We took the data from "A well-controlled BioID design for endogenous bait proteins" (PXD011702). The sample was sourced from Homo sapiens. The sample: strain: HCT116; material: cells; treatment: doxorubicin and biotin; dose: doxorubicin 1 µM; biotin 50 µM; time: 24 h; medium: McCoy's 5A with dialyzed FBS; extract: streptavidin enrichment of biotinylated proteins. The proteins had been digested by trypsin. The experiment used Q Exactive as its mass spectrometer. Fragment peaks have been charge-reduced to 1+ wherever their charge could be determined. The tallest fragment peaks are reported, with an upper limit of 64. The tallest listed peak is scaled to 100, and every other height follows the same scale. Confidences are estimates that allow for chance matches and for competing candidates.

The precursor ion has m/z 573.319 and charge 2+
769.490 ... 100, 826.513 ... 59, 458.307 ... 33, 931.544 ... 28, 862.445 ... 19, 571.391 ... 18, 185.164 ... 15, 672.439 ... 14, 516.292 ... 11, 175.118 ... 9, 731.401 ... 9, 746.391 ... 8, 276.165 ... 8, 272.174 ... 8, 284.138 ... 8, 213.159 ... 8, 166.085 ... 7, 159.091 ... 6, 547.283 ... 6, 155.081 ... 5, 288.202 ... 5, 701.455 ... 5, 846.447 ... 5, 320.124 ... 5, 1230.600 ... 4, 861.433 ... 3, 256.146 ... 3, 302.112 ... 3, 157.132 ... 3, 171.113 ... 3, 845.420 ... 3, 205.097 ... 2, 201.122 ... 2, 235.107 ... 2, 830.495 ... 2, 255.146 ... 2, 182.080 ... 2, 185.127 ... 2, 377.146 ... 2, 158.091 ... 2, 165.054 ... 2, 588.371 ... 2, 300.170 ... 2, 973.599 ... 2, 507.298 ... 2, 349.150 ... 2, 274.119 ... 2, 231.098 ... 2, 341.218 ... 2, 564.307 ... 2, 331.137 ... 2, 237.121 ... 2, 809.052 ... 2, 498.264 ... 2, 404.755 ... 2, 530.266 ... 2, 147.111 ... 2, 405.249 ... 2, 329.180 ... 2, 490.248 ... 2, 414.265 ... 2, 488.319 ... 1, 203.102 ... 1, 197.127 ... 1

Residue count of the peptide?
Peptide length = 11 residues.

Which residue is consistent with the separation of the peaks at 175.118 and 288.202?
The interval measures 113.084 and matches leucine or isoleucine (L/I), residue mass 113.084.

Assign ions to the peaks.
175.118 = y(1)+; 288.202 = y(2)+; 458.307 = y(4)+; 571.391 = y(5)+; 672.439 = y(6)+; 769.490 = y(7)+; 826.513 = y(8)+; 320.124 = b(3)+; 377.146 = b(4)+; 158.091 = y(1)-NH3+; 404.755 = y(8)-H2O++; 405.249 = y(8)-NH3++; 302.112 = b(3)-H2O+; 349.150 = a(4)+; 564.307 = precursor-H2O++; 155.081 = internal GP; 171.113 = internal LG; 205.097 = internal FG

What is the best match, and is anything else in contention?
GDFGPTLGLLR
Reliability: 0.99

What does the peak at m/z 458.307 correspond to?
At m/z 458.307 the ion is y(4)+, which denotes the last 4 residues (GLLR), charge 1+.

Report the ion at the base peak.
The ion observed at m/z 769.490 is y(7)+. It represents the last 7 residues (PTLGLLR), charge 1+.

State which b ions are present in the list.
b3 and b4.